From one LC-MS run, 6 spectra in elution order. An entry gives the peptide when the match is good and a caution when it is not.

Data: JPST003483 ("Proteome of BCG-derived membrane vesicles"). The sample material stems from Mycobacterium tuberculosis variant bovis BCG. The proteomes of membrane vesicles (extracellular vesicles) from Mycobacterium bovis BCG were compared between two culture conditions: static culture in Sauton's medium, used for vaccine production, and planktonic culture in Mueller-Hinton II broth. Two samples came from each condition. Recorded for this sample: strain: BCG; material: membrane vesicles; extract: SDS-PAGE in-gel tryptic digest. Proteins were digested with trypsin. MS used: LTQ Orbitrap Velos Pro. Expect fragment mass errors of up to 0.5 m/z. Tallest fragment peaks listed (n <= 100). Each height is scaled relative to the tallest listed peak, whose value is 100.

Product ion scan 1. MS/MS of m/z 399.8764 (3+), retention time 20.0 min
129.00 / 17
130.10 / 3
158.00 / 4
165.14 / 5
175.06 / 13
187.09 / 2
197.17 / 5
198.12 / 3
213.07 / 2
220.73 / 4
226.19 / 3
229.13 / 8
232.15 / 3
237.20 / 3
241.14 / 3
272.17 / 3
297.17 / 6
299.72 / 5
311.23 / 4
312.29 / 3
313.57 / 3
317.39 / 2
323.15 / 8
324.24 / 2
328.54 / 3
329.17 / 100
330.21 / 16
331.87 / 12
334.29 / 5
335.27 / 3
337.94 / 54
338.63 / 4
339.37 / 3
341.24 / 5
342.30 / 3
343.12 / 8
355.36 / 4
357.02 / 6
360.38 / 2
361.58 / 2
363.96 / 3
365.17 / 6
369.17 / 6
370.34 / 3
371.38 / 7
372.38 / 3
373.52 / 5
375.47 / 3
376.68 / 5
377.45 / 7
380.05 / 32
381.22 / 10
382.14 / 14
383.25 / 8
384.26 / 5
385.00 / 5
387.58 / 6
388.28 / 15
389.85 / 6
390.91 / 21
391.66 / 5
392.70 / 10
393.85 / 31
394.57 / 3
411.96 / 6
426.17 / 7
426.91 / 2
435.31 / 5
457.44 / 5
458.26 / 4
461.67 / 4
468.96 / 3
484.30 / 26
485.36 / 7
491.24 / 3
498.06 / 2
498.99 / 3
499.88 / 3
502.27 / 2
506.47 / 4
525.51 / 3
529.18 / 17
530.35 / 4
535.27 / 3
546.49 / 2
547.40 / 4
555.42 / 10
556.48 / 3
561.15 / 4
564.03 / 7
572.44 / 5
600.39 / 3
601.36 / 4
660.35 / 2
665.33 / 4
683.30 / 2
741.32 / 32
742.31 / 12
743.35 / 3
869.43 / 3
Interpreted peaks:
m/z 175.06: y(1)
m/z 187.09: b(2)
m/z 229.13: y(4)^2
m/z 232.15: y(2)
m/z 329.17: y(3)
m/z 337.94: y(8)^3
m/z 343.12: b(3)
m/z 393.85: precursor-18^3
m/z 529.18: b(4)
m/z 530.35: b(4) M+1
m/z 741.32: b(6)
m/z 742.31: b(6) M+1
m/z 869.43: b(7)
Candidate: ADRWPDKPGR
Probability correct: 99%
Modified residues: none
Precursor mass error: +1.9 ppm
Precursor neutral mass: 1196.607 Da

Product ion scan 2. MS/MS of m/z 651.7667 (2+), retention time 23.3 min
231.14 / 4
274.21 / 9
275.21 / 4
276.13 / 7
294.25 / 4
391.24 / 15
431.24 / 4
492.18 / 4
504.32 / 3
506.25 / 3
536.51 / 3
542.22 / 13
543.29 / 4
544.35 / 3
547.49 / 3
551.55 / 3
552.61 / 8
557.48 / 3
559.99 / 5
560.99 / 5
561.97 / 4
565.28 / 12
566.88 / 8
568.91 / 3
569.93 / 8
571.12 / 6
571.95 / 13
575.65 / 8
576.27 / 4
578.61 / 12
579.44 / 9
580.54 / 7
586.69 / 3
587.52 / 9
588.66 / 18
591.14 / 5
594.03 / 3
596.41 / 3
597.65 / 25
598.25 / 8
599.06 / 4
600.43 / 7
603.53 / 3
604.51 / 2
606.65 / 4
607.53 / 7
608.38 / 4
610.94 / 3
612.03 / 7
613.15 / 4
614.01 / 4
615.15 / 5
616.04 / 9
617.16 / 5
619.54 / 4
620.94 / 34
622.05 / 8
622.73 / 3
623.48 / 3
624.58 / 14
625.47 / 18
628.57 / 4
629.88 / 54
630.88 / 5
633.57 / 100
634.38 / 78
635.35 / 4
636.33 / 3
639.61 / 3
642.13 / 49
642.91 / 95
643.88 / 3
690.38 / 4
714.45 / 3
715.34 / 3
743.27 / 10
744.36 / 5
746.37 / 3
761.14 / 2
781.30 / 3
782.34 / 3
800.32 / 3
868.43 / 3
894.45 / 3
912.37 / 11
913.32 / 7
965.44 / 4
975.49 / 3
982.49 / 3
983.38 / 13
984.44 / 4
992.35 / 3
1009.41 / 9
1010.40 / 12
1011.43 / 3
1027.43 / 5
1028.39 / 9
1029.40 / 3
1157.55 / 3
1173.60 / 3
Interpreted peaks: -
Candidate: unidentified
Precursor neutral mass: 1301.519 Da

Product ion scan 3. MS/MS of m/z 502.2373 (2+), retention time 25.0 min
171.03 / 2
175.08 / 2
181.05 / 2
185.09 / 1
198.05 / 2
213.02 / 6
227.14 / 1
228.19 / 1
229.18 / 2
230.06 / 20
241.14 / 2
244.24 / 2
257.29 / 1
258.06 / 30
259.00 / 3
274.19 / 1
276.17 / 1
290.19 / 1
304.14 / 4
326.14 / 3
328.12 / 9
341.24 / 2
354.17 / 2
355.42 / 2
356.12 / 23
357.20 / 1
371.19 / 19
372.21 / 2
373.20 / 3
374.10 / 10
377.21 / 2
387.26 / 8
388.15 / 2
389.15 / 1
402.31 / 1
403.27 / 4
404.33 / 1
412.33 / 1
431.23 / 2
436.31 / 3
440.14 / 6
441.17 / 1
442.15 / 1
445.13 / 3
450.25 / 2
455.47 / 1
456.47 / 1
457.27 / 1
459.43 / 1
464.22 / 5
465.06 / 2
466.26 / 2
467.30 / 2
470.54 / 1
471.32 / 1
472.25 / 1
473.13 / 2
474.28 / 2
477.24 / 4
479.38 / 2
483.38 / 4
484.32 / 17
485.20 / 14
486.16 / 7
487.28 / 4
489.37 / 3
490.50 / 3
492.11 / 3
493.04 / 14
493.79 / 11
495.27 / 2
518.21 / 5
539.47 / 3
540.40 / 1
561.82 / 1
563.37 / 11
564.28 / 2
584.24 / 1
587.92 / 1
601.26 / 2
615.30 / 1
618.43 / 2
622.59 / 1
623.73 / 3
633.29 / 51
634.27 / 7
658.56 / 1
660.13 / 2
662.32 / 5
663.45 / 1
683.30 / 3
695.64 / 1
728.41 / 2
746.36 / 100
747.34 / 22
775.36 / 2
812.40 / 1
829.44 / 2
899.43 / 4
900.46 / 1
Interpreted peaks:
m/z 175.08: y(1)
m/z 230.06: a(2)
m/z 258.06: b(2)
m/z 304.14: y(2)
m/z 354.17: b(3)-17
m/z 371.19: b(3)
m/z 372.21: b(3) M+1
m/z 374.10: y(6)^2
m/z 403.27: y(3)
m/z 404.33: y(3) M+1
m/z 486.16: b(4)
m/z 493.04: precursor-18^2
m/z 518.21: y(4)
m/z 633.29: y(5)
m/z 634.27: y(5) M+1
m/z 683.30: b(6)-17
m/z 728.41: y(6)-18
m/z 746.36: y(6)
m/z 747.34: y(6) M+1
Candidate: NE[+14.0157]IDDVER
Probability correct: 90%
Modified residues: methylation on E2
Precursor mass error: -1.7 ppm
Precursor neutral mass: 1002.460 Da

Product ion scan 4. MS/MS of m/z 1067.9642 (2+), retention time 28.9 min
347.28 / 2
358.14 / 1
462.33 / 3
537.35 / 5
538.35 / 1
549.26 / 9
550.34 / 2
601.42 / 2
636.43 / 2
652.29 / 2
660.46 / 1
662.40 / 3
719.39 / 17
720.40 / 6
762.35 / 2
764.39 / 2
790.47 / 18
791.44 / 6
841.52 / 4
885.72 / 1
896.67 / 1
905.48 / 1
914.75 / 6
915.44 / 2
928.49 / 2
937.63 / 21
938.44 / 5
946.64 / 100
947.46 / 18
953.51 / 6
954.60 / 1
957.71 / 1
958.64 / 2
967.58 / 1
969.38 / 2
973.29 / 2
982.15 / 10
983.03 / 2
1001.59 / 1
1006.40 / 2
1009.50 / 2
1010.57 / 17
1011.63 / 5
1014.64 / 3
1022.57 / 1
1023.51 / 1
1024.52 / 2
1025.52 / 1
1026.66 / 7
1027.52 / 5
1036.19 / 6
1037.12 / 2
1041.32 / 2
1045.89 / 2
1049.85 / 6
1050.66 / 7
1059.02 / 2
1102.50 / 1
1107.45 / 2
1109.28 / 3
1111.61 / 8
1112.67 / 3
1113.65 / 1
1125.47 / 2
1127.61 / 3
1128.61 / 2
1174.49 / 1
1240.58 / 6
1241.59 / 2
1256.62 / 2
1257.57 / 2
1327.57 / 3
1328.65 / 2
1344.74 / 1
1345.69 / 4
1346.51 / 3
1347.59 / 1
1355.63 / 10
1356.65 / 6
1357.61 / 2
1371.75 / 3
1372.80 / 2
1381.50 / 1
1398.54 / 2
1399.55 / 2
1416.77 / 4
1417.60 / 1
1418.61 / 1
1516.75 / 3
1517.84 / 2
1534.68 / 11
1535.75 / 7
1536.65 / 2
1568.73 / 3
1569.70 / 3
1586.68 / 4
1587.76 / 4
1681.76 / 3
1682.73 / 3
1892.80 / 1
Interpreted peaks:
m/z 347.28: y(3)
m/z 462.33: y(4)
m/z 549.26: y(5)
m/z 550.34: y(5) M+1
m/z 662.40: y(6)
m/z 719.39: y(7)
m/z 720.40: y(7) M+1
m/z 790.47: y(8)
m/z 791.44: y(8) M+1
m/z 841.52: y(15)^2
m/z 937.63: y(17)-18^2
m/z 946.64: y(17)^2
m/z 953.51: y(9)
m/z 954.60: y(9) M+1
m/z 982.15: y(18)^2
m/z 1010.57: y(10)
m/z 1011.63: y(10) M+1
m/z 1024.52: b(9)
m/z 1025.52: b(9) M+1
m/z 1107.45: b(10)-18
m/z 1111.61: y(11)
m/z 1112.67: y(11) M+1
m/z 1125.47: b(10)
m/z 1240.58: y(12)
m/z 1241.59: y(12) M+1
m/z 1327.57: b(12)-18
m/z 1328.65: b(12)-18 M+1
m/z 1345.69: b(12)
m/z 1346.51: b(12) M+1
m/z 1355.63: y(13)
m/z 1356.65: y(13) M+1
m/z 1398.54: b(13)-18
m/z 1399.55: b(13)-18 M+1
m/z 1568.73: b(15)-18
m/z 1586.68: b(15)
m/z 1587.76: b(15) M+1
m/z 1681.76: y(15)
m/z 1682.73: y(15) M+1
Candidate: DGAPLM[+31.9898]YDETGYAGLSDTAR
Probability correct: 90%
Modified residues: dioxidation on M6
Precursor mass error: -1.0 ppm
Precursor neutral mass: 2133.914 Da

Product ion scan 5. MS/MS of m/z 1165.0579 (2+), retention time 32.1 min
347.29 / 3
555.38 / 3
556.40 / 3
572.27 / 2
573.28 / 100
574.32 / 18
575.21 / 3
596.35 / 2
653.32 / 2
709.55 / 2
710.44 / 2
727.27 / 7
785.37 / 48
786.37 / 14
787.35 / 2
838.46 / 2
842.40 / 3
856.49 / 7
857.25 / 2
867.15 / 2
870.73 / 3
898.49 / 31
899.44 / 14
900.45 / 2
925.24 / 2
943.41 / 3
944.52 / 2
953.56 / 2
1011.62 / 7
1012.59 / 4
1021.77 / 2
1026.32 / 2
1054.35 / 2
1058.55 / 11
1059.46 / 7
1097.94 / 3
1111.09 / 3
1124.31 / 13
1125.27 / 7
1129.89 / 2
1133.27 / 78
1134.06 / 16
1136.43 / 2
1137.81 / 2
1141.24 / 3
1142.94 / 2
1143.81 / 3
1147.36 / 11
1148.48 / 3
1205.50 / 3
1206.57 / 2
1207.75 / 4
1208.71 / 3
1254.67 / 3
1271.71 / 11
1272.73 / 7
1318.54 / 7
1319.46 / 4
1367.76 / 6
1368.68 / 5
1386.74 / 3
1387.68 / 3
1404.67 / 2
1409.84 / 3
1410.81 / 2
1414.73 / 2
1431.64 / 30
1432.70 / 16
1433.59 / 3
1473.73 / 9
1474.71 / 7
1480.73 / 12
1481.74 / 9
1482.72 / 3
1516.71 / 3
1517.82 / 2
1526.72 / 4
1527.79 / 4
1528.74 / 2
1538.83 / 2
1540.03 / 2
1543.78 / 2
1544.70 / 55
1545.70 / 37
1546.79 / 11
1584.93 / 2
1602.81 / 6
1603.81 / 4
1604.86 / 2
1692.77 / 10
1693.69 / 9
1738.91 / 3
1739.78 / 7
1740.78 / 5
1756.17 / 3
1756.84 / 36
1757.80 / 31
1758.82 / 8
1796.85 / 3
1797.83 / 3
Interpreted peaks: -
Candidate: not identified
Precursor neutral mass: 2328.101 Da

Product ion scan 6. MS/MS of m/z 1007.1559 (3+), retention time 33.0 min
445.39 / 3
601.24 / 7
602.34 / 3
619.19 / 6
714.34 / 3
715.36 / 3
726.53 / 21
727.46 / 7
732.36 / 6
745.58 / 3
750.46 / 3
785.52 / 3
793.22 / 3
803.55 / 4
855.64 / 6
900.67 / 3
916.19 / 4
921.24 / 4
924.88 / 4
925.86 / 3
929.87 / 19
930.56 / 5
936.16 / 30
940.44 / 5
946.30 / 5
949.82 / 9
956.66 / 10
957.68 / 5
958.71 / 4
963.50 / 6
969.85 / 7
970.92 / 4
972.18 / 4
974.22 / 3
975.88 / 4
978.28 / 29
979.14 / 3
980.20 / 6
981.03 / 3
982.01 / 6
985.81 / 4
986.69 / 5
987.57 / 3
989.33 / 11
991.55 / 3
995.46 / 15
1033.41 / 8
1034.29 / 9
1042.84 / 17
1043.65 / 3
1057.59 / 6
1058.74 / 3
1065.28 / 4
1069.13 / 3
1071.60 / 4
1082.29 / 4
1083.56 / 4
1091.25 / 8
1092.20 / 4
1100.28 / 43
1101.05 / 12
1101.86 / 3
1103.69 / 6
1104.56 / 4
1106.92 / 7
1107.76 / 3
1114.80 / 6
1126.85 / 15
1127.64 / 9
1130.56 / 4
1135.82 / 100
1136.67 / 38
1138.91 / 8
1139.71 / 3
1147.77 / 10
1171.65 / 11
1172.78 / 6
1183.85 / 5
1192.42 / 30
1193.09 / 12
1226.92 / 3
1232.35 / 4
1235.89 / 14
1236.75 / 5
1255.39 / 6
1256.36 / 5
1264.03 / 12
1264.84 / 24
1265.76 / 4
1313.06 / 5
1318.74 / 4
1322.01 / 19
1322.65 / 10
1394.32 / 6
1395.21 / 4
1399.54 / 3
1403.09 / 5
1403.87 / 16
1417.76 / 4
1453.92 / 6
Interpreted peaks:
m/z 445.39: y(4)
m/z 726.53: y(7)
m/z 727.46: y(7) M+1
m/z 855.64: y(8)
m/z 929.87: y(17)^2
m/z 936.16: y(26)^3
m/z 956.66: y(9)
m/z 957.68: y(9) M+1
m/z 978.28: y(18)^2
m/z 1042.84: y(19)^2
m/z 1057.59: y(10)
m/z 1058.74: y(10) M+1
m/z 1091.25: y(20)-18^2
m/z 1100.28: y(20)^2
m/z 1114.80: y(11)
m/z 1135.82: y(21)^2
m/z 1147.77: b(21)^2
m/z 1171.65: y(12)
m/z 1172.78: y(12) M+1
m/z 1192.42: y(22)^2
m/z 1235.89: y(23)^2
m/z 1264.03: y(24)^2
m/z 1318.74: y(13)
m/z 1322.01: y(25)^2
m/z 1417.76: y(14)
m/z 1453.92: y(27)^2
Candidate: ITYDGSIADEPH[+57.0215]FVVM[+15.9949]GGTTEPIANALK
Probability correct: 65%
Precursor neutral mass: 3018.446 Da